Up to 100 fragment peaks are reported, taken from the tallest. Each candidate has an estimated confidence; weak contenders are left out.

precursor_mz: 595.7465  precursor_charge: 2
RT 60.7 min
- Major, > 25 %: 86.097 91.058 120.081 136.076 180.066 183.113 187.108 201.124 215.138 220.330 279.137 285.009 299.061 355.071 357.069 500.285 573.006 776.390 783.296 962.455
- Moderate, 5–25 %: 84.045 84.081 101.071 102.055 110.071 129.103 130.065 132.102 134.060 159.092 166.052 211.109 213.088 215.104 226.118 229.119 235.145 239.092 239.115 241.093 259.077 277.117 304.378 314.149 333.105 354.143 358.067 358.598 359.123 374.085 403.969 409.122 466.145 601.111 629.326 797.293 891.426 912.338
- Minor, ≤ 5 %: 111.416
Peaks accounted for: 132.102: y1, 279.137: y2, 239.115: b2, 354.143: b3, 783.296: b6, 912.338: b7, 215.138: y2-CH4SO, 84.045: immonium E-H2O, 86.097: immonium L/I, 102.055: immonium E, 110.071: immonium H, 159.092: immonium W
ID: THDNEWEM[+15.9949]L 90%
PTMs: oxidation on M8
Calculated mass: 1189.4710 Da
Precursor mass error: +6.3 ppm
Intensity explained: 19%
Bonds covered: 5 of 8
Protein match: Protein prune homolog 2 (PRUNE2, Q8WUY3)
Residues: 2718-2726
Protein's organism: Homo sapiens
Observed mass: 1189.478 Da
Residues the ladder does not order: T1-H2, N4-W6

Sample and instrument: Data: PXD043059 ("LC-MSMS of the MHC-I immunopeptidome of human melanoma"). Sampled organism(s): Homo sapiens. Sample conditions: extract: MHC class I immunoprecipitated peptides. Was there a digestion step? No, the peptides were measured without protease treatment. Instrument for these spectra: orbitrap.